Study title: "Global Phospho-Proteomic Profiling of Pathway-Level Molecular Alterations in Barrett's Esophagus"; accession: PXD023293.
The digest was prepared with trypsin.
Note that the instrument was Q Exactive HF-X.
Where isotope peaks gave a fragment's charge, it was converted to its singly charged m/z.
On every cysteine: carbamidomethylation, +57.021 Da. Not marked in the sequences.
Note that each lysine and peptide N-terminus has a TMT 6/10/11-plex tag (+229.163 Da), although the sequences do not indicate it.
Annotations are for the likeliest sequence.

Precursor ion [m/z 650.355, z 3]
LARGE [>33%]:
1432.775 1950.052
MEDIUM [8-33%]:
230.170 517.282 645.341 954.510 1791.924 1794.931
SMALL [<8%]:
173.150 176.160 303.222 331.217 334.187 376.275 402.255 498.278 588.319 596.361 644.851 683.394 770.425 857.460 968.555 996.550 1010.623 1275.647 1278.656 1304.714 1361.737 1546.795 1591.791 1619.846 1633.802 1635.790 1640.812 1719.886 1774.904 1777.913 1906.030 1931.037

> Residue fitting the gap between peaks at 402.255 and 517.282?
Here the gap is 115.027, a match for asparagine (N) with deamidation with its residue mass of 115.027.

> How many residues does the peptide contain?
Residue count: 15.

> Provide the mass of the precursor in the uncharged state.
1948.043 Da, found by subtracting 1.00728 from the m/z and multiplying the difference by 3.

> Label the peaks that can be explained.
y1 +K 376.28, y3 +GY 596.36, y4 +S 683.39, y5 +S 770.43, y6 +S 857.46, y7 +P 954.51, y10 +PPR 1304.71, y11 +G 1361.74, y12 +A 1432.78, b1 +T 331.22, b2 +A 402.26, b3 +N(+0.98) 517.28, b4 +A 588.32, b5 +G 645.34, b8++ +PPR 498.28, a1 303.22, cleaved tag 230.17

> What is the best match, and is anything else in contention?
TAN(+0.98)AGPPRPSSSGYK
Posterior probability: 99%

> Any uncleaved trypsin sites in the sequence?
No, none.